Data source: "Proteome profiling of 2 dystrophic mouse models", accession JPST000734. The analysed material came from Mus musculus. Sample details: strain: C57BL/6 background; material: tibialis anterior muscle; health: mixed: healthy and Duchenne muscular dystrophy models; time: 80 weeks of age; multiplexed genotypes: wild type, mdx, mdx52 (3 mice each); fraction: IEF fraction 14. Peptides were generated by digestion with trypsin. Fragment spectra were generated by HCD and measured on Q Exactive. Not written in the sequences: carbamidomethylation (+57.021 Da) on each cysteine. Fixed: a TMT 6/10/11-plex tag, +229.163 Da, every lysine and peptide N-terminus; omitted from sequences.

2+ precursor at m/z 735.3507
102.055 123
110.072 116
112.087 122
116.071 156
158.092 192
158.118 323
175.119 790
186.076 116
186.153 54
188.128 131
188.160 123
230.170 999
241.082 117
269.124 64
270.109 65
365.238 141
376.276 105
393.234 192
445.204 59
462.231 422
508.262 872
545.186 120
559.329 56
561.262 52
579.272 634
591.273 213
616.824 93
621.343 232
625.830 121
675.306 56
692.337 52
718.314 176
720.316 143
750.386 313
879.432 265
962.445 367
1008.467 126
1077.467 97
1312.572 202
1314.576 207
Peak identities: tag ion (230.170); b2 (508.262); y1 (175.119); y4 (462.231); y8 (962.445); b4 (750.386); b5 (879.432); b3 (621.343); y5 (591.273); y1-NH3 (158.092); b1 (393.234); y6 (720.316); a1 (365.238); b6 (1008.467); E immonium (102.055); R-NH3 immonium (112.087); y9 (1077.467); y4-NH3 (445.204)
Sequences that fit: {"YDIEEEGTER": 0.99}
PTMs: only the fixed ones | Chemical formula: C59[13C]4H97N14[15N]O25 | Cleavages seen: 7 of 9 | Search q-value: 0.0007 | Taxon: Mus musculus | Precursor neutral mass: 1468.687 Da | Order not fixed by the main ion series: G7-E9